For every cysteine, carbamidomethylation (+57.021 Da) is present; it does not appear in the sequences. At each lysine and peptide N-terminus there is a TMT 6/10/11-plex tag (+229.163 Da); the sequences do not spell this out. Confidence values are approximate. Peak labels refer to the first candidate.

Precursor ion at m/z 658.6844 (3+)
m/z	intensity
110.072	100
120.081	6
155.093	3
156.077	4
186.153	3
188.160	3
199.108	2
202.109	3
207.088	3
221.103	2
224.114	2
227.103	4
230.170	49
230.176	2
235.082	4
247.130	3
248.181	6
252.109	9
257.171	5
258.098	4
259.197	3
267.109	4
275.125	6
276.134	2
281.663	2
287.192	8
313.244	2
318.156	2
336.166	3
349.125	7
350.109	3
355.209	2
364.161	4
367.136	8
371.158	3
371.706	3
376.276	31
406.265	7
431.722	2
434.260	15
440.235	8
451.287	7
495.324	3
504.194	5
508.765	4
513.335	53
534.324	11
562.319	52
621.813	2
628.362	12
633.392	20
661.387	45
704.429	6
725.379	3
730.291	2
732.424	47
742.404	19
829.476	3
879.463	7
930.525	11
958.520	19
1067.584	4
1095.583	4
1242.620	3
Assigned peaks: 110.072 = imm. H | 120.081 = imm. F | 199.108 = internal PE-CO | 224.114 = internal HN-CO | 227.103 = internal PE | 230.170 = whole tag | 247.130 = internal HH-CO | 252.109 = internal HN | 257.171 = y2^2 | 259.197 = a1 | 267.109 = internal EH | 275.125 = internal HH | 276.134 = internal FQ | 287.192 = b1 | 364.161 = internal PEH | 367.136 = internal HND | 371.706 = y4^2 | 376.276 = y1 | 406.265 = a2 | 431.722 = y5-NH3^2 | 434.260 = b2 | 440.235 = y5^2 | 495.324 = y2-H2O | 504.194 = internal HHND | 508.765 = y6^2 | 513.335 = y2 | 534.324 = a3 | 562.319 = b3 | 621.813 = y8^2 | 628.362 = y3 | 633.392 = a4 | 661.387 = b4 | 704.429 = a5 | 725.379 = y4-NH3 | 730.291 = internal PEHHND | 732.424 = b5 | 742.404 = y4 | 829.476 = b6 | 879.463 = y5 | 930.525 = a7 | 958.520 = b7 | 1067.584 = a8 | 1095.583 = b8 | 1242.620 = y8
Leading candidate: GFQVAPEHHNDHK, probability 99%
Formula: C82[13C]8H134N24[15N]2O24; Calculated monoisotopic mass: 1973.0273 Da; Explained intensity: 90%; Backbone bonds with an ion: 12 of 12; Taxon: Homo sapiens; Measured neutral mass: 1973.031 Da

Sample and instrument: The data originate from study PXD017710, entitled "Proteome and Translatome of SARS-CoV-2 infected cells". Origin (species): Homo sapiens. Sample conditions: run type: fraction series; material: cells; fraction: 4. Enzymatic digestion was performed using trypsin. The instrument was Q Exactive HF, and the fragmentation method was HCD.